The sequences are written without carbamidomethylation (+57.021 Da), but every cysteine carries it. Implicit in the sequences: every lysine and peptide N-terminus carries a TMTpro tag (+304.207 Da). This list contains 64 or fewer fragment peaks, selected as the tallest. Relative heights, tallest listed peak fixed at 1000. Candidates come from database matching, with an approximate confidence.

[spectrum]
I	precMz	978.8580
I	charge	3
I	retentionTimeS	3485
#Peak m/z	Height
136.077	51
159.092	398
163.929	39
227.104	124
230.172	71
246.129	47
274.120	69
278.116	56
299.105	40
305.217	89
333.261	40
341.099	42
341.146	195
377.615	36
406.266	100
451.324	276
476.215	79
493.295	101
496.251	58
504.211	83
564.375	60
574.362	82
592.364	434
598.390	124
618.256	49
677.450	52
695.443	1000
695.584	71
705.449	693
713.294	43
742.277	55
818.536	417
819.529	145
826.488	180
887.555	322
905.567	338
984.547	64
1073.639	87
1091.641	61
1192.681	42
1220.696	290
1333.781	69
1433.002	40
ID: TSVLLSWEIPENYNSAMPFK
Reliability: 99%
PTMs: only the fixed ones; Theoretical neutral mass: 2933.5494 Da; Intensity explained: 87%; Precursor neutral mass: 2933.552 Da; Order taken from the database: P10-N14, S15-A16
Fragment assignments: 136.077 -> imm(Y) | 159.092 -> imm(W) | 227.104 -> internal-PE | 274.120 -> internal-SW | 278.116 -> internal-NY | 305.217 -> tag ion | 341.146 -> internal-PEN | 406.266 -> b(1) | 451.324 -> y(1) | 493.295 -> b(2) | 504.211 -> internal-PENY | 564.375 -> a(3) | 574.362 -> b(3)-18 | 592.364 -> b(3) | 598.390 -> y(2) | 618.256 -> internal-PENYN | 677.450 -> a(4) | 695.443 -> y(3) | 705.449 -> b(4) | 818.536 -> b(5) | 826.488 -> y(4) | 887.555 -> b(6)-18 | 905.567 -> b(6) | 984.547 -> y(6) | 1073.639 -> b(7)-18 | 1091.641 -> b(7) | 1220.696 -> b(8) | 1333.781 -> b(9)

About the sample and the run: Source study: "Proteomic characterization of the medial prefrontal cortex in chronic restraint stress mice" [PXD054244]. The sample was sourced from Mus musculus. Recorded for this sample: material: medial prefrontal cortex. The protease here was trypsin. Instrument of acquisition: Orbitrap Fusion Lumos.